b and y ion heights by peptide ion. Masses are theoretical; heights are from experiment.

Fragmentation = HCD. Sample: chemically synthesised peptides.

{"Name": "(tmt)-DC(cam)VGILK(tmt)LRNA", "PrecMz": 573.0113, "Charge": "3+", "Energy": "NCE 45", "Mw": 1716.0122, "ions": {"661.318": [100, "b4"],"345.197": [80, "b1"],"505.228": [69, "b2"],"774.402": [43, "b5"],"622.875": [35, "b7 2+"],"604.296": [20, "b3"],"686.918": [18, "y10 2+"],"1113.731": [16, "y8"],"360.199": [14, "y3"],"473.283": [14, "y4"],"887.486": [14, "b6"],"679.418": [13, "b8 2+"],"557.369": [8, "y8 2+"],"606.903": [8, "y9 2+"],"830.541": [8, "y5"],"943.625": [7, "y6"],"204.098": [5, "y2"]}}

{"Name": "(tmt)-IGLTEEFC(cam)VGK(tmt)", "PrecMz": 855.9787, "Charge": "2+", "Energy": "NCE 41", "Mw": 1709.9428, "ions": {"400.276": [100, "b2"],"433.297": [83, "y2"],"343.254": [67, "b1"],"513.360": [53, "b3"],"872.493": [48, "b6"],"743.450": [39, "b5"],"376.276": [37, "y1"],"532.366": [33, "y3"],"614.407": [31, "b4"],"692.396": [30, "y4"],"839.465": [20, "y5"],"1019.561": [15, "b7"],"1179.592": [11, "b8"],"968.507": [10, "y6"],"1097.550": [6, "y7"],"1198.598": [6, "y8"],"1368.703": [5, "y10"],"1278.660": [2, "b9"],"1311.682": [2, "y9"]}}

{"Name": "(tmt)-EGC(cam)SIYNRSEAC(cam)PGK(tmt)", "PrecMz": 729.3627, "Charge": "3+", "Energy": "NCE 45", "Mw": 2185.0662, "ions": {"530.350": [100, "y3"],"663.297": [82, "b4"],"776.381": [54, "b5"],"576.265": [41, "b3"],"376.276": [39, "y1"],"359.213": [38, "b1"],"433.297": [36, "y2"],"939.444": [23, "b6"],"690.381": [22, "y4"],"1053.487": [20, "b7"],"761.418": [17, "y5"],"977.492": [13, "y7"],"416.234": [11, "b2"],"265.679": [9, "y3 2+"],"713.335": [8, "b10 2+"],"890.460": [8, "y6"],"605.298": [6, "b8 2+"],"914.438": [6, "y14 2+"],"1209.588": [4, "b8"]}}

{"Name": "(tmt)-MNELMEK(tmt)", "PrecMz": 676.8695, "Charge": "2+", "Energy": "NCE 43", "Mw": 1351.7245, "ions": {"604.296": [100, "b3"],"376.276": [94, "y1"],"717.380": [52, "b4"],"361.211": [51, "b1"],"475.254": [41, "b2"],"636.359": [41, "y3"],"505.318": [35, "y2"],"848.421": [22, "b5"],"749.443": [19, "y4"],"977.463": [15, "b6"],"992.528": [12, "y6"],"878.485": [7, "y5"]}}

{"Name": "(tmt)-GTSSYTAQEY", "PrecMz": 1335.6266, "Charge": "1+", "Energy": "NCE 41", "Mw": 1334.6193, "ions": {"562.303": [100, "b4"],"475.271": [67, "b3"],"388.239": [52, "b2"],"725.367": [50, "b5"],"287.192": [34, "b1"],"826.414": [30, "b6"],"182.081": [6, "y1"]}}

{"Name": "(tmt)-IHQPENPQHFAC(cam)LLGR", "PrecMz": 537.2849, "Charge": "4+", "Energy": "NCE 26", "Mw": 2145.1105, "ions": {"769.880": [100, "y13 2+"],"304.690": [89, "b3 2+"],"480.313": [85, "b2"],"513.589": [60, "y13 3+"],"689.376": [46, "y6"],"608.372": [37, "b3"],"437.565": [36, "b9 3+"],"656.833": [32, "y11 2+"],"587.314": [30, "b8 2+"],"599.811": [28, "y10 2+"],"474.759": [26, "b6 2+"],"618.339": [26, "y5"],"487.255": [23, "y8 2+"],"836.445": [23, "y7"],"417.737": [19, "b5 2+"],"486.588": [19, "b10 3+"],"510.267": [16, "b11 3+"],"655.844": [14, "b9 2+"],"343.254": [11, "b1"],"458.309": [9, "y4"],"240.660": [8, "b2 2+"],"418.726": [8, "y7 2+"],"721.354": [8, "y12 2+"],"973.504": [8, "y8"],"345.224": [7, "y3"],"232.140": [6, "y2"],"523.285": [6, "b7 2+"],"551.285": [4, "y9 2+"],"563.610": [4, "b12 3+"],"175.119": [3, "y1"],"309.673": [3, "y5 2+"],"556.275": [3, "y14 3+"],"601.305": [3, "b13 3+"],"1198.615": [3, "y10"],"353.216": [2, "b4 2+"],"481.238": [2, "y12 3+"],"948.510": [2, "b6"]}}

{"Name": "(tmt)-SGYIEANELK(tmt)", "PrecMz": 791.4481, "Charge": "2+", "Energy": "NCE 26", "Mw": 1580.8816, "ions": {"376.276": [100, "y1"],"779.414": [88, "b5"],"803.482": [82, "y5"],"489.360": [76, "y2"],"537.287": [74, "b3"],"1093.536": [73, "b8"],"932.525": [70, "y6"],"650.371": [66, "b4"],"1206.620": [44, "b9"],"1045.609": [42, "y7"],"317.202": [40, "b1"],"732.445": [40, "y4"],"850.451": [36, "b6"],"1265.694": [35, "y9"],"374.224": [25, "b2"],"618.402": [24, "y3"],"964.494": [24, "b7"],"1208.672": [13, "y8"]}}

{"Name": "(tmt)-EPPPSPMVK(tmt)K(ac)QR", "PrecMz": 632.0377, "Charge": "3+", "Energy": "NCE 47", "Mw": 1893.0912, "ions": {"359.213": [100, "b1"],"456.266": [75, "b2"],"175.119": [38, "y1"],"671.397": [33, "y9 2+"],"579.355": [26, "y7 2+"],"719.924": [22, "y10 2+"],"1341.787": [18, "y9"],"622.871": [14, "y8 2+"],"1157.703": [14, "y7"],"473.283": [8, "y3"],"737.403": [8, "b5"],"1244.735": [8, "y8"],"830.541": [7, "y4"],"303.178": [6, "y2"],"1438.840": [6, "y10"],"711.415": [5, "b9 2+"],"929.609": [4, "y5"],"465.308": [3, "y5 2+"],"553.318": [3, "b3"],"1060.650": [3, "y6"],"768.450": [2, "y11 2+"]}}

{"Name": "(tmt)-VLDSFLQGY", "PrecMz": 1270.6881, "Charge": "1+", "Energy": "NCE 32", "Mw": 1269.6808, "ions": {"557.350": [100, "b3"],"791.450": [98, "b5"],"904.534": [77, "b6"],"644.382": [58, "b4"],"1032.593": [57, "b7"],"329.239": [34, "b1"],"442.323": [25, "b2"],"1089.614": [18, "b8"],"367.161": [2, "y3"],"182.081": [1, "y1"],"942.457": [1, "y8"]}}

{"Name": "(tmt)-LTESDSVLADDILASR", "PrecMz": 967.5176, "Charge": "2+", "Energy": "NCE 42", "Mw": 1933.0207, "ions": {"559.356": [100, "y5"],"674.383": [62, "y6"],"775.404": [47, "b5"],"343.254": [45, "b1"],"175.119": [42, "y1"],"862.436": [41, "b6"],"961.504": [33, "b7"],"1159.632": [28, "y11"],"444.302": [20, "b2"],"573.345": [20, "b3"],"1375.679": [16, "b11"],"446.272": [14, "y4"],"333.188": [13, "y3"],"262.151": [11, "y2"],"1074.588": [11, "b8"],"660.377": [9, "b4"],"860.447": [8, "y8"],"973.531": [8, "y9"],"789.410": [7, "y7"],"1361.691": [7, "y13"],"1591.781": [6, "y15"],"1260.652": [5, "b10"],"1072.600": [4, "y10"],"1145.625": [3, "b9"],"1274.659": [3, "y12"],"1490.733": [3, "y14"],"1759.916": [2, "b15"],"1488.763": [1, "b12"]}}

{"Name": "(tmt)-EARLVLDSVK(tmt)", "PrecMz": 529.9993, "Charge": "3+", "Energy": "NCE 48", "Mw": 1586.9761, "ions": {"293.679": [100, "b3 2+"],"376.276": [93, "y1"],"513.811": [63, "b7 2+"],"562.376": [53, "y3"],"359.213": [48, "b1"],"430.250": [27, "b2"],"677.403": [22, "y4"],"475.344": [20, "y2"],"1026.615": [14, "b7"],"350.221": [13, "b4 2+"],"399.755": [13, "b5 2+"],"790.487": [11, "y5"],"557.327": [9, "b8 2+"],"456.297": [8, "b6 2+"],"615.393": [7, "y9 2+"],"586.351": [6, "b3"],"798.503": [4, "b5"],"699.435": [3, "b4"],"889.556": [3, "y6"],"1113.646": [2, "b8"],"606.861": [1, "b9 2+"],"911.588": [1, "b6"],"1002.640": [1, "y7"]}}

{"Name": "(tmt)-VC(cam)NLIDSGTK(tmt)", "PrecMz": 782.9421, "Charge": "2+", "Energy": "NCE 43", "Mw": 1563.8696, "ions": {"621.377": [100, "y4"],"603.312": [95, "b3"],"329.239": [90, "b1"],"716.396": [60, "b4"],"376.276": [52, "y1"],"489.269": [51, "b2"],"944.507": [48, "b6"],"736.404": [42, "y5"],"534.345": [30, "y3"],"477.323": [21, "y2"],"849.488": [21, "y6"],"829.480": [20, "b5"],"1236.646": [10, "y9"],"962.572": [7, "y7"],"1031.539": [7, "b7"],"1088.561": [6, "b8"],"1076.615": [5, "y8"],"1189.608": [3, "b9"]}}

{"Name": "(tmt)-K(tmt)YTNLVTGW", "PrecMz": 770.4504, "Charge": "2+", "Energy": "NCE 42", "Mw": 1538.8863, "ions": {"483.295": [100, "b4 2+"],"539.837": [26, "b5 2+"],"965.582": [18, "b4"],"205.097": [11, "y1"],"262.119": [10, "y2"],"587.428": [10, "b1"],"589.371": [6, "b6 2+"],"1078.666": [4, "b5"],"750.491": [3, "b2"],"851.539": [2, "b3"],"363.166": [1, "y3"]}}

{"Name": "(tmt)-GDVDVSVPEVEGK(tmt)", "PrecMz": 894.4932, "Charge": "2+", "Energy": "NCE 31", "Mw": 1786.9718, "ions": {"887.504": [100, "y6"],"616.314": [79, "b4"],"901.483": [56, "b7"],"433.297": [39, "y2"],"802.414": [39, "b6"],"402.219": [34, "b2"],"715.382": [26, "b5"],"1073.604": [23, "y8"],"1172.672": [17, "y9"],"661.408": [16, "y4"],"501.287": [10, "b3"],"376.276": [9, "y1"],"562.340": [9, "y3"]}}